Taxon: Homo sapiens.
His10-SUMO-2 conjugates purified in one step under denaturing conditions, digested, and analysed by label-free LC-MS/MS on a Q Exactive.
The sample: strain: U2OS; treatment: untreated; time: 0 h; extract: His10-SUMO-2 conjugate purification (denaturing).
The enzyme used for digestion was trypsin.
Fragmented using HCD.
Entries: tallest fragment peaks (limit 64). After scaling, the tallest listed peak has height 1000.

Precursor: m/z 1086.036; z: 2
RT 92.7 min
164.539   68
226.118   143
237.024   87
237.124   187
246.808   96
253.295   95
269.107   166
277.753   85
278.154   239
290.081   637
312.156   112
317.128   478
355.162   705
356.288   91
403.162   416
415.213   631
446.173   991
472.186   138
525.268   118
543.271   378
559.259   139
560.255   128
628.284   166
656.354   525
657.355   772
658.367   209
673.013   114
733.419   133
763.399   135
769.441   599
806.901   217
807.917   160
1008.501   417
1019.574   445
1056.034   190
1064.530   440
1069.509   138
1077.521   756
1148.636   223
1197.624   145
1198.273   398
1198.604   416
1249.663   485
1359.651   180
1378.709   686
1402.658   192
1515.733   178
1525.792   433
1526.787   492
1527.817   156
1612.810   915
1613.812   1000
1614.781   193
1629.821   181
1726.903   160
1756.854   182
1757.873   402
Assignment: (+43.01)-IC(+57.02)ELSFETEHILLQHMK (prob. 0.99)
Theoretical neutral mass: 2170.0551 Da; Residues the ladder does not order: I1-C2, H10-I11, M16-K17
Assigned peaks:
- internal-HM, 269.107
- y(2), 278.154
- internal-C(+57.02)E, 290.081
- b(2), 317.128
- internal-C(+57.02)EL, 403.162
- y(3), 415.213
- b(3), 446.173
- y(4), 543.271
- b(4), 559.259
- b(5)-H2O, 628.284
- y(5), 656.354
- y(12)++, 763.399
- y(6), 769.441
- y(13)++, 806.901
- y(8), 1019.574
- parent-NH3++, 1077.521
- y(9), 1148.636
- y(10), 1249.663
- y(11), 1378.709
- b(11), 1402.658
- b(12), 1515.733
- y(12), 1525.792
- y(12) isotope, 1526.787
- y(13), 1612.810
- y(13) isotope, 1613.812
- b(14), 1756.854